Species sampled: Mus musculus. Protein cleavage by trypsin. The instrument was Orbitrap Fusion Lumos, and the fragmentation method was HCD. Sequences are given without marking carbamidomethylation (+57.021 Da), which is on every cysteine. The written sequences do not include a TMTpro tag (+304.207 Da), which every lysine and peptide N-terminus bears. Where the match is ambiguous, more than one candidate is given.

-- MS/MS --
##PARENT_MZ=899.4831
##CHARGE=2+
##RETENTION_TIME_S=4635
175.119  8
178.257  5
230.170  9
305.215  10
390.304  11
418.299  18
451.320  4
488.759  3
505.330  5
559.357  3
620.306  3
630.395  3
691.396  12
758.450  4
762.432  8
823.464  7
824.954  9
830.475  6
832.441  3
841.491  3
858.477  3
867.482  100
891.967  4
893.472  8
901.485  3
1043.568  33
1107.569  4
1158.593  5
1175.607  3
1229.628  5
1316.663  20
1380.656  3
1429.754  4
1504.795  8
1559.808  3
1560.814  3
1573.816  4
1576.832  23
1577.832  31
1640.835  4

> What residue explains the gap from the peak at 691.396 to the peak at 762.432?
Gap of 71.036 observed, consistent with residue mass 71.037 for alanine (A).

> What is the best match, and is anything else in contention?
{"ISADAMM[+15.9949]QALLGTR": "95%"}

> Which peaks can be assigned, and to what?
y1 at 175.119, intact tag at 305.215, a1 at 390.304, b1 at 418.299, b2 at 505.330, y5 at 559.357, y6 at 630.395, b4 at 691.396, y7 at 758.450, b5 at 762.432, y8-CH4SO at 841.491, parent-CH4SO²⁺ at 867.482, b6 at 893.472, y10-CH4SO at 1043.568, y10 at 1107.569, y11-CH4SO at 1158.593, b9-CH4SO at 1175.607, y12-CH4SO at 1229.628, y13-CH4SO at 1316.663, y13 at 1380.656, b12-H2O at 1504.795

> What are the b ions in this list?
b1, b2, b4, b5 and b6.

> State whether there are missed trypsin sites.
None present.

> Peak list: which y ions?
y1, y5, y6, y7, y10 and y13.

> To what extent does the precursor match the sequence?
+3.7 ppm, based on a calculated m/z of 899.4797.